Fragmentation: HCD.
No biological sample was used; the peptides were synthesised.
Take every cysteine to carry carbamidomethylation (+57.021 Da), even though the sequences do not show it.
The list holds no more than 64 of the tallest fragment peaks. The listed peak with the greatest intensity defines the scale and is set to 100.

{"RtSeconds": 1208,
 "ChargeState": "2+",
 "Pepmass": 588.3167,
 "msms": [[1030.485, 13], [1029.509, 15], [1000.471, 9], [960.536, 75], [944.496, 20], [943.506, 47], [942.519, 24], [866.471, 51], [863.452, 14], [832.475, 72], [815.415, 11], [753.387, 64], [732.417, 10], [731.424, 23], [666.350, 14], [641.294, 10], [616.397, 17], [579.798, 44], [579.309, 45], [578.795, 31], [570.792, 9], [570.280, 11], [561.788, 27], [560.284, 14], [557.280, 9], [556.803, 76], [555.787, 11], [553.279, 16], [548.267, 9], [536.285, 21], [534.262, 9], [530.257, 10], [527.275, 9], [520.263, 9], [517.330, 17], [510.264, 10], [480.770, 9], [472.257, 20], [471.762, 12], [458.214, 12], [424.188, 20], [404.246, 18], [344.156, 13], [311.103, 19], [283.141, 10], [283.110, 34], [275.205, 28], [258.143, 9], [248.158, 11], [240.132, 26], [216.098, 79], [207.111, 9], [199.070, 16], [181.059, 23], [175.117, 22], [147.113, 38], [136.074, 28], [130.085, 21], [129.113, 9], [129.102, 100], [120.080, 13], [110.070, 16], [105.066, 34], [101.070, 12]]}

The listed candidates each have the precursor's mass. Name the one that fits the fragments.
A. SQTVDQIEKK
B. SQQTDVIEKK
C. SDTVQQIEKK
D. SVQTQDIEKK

Answer: B, SQQTDVIEKK. b and y ions matched: 8 for A, 12 for B, 5 for C and 5 for D.

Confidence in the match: high, 99%
Ions assigned:
- 129.102: y_1-18
- 216.098: b_2
- 960.536: y_8
- 832.475: y_7
- 943.506: y_8-17
- 579.309: precursor-18^2
- 579.798: precursor-17^2
- 147.113: y_1
- 275.205: y_2
- 240.132: internal EK-18
- 942.519: y_8-18
- 731.424: y_6
- 130.085: y_1-17
- 536.285: y_9-17^2
- 472.257: y_8-17^2
- 404.246: y_3
- 517.330: y_4
- 616.397: y_5
- 199.070: b_2-17
- 1029.509: b_9
- 344.156: b_3
- 471.762: y_8-18^2
- 101.070: imm(Q)
- 641.294: b_6-18
- 480.770: y_8^2
- 258.143: internal EK